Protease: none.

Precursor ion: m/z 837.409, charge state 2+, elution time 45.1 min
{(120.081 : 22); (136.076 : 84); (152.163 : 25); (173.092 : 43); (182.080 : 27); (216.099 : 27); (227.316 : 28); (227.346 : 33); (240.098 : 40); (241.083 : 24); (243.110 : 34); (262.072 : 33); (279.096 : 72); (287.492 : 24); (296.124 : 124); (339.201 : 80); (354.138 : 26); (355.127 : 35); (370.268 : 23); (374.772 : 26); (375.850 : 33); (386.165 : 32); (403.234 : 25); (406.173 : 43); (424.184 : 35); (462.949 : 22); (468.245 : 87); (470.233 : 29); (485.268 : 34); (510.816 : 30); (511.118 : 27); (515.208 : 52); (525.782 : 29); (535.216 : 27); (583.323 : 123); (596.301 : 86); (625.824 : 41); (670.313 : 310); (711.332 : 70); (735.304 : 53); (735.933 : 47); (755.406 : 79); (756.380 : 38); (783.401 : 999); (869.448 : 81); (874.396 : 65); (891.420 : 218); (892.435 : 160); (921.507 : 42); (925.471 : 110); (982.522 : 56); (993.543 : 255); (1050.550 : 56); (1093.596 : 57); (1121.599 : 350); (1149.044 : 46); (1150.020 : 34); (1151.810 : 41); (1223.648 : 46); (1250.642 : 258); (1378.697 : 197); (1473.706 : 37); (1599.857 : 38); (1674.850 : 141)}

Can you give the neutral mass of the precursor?
1672.803 Da, from (m/z − 1.00728) × 2.

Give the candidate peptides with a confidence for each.
- AEPRSEIPLQEQNY, very strong, 99%

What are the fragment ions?
imm Y at 136.076; a2 at 173.092; y1 at 182.080; int. QN at 243.110; y2-NH3 at 279.096; y2 at 296.124; int. PLQ at 339.201; int. QEQ at 386.165; y3-H2O at 406.173; y3 at 424.184; int. PLQE at 468.245; int. EPRS at 470.233; y4-H2O at 535.216; int. PRSEI at 583.323; int. PLQEQ at 596.301; b11++ at 625.824; b6 at 670.313; a7 at 755.406; b7 at 783.401; y7-NH3 at 874.396; y7 at 891.420; b9 at 993.543; a10 at 1093.596; b10 at 1121.599; b11 at 1250.642; b12 at 1378.697

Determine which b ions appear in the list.
b6, b7, b9, b10, b11 and b12.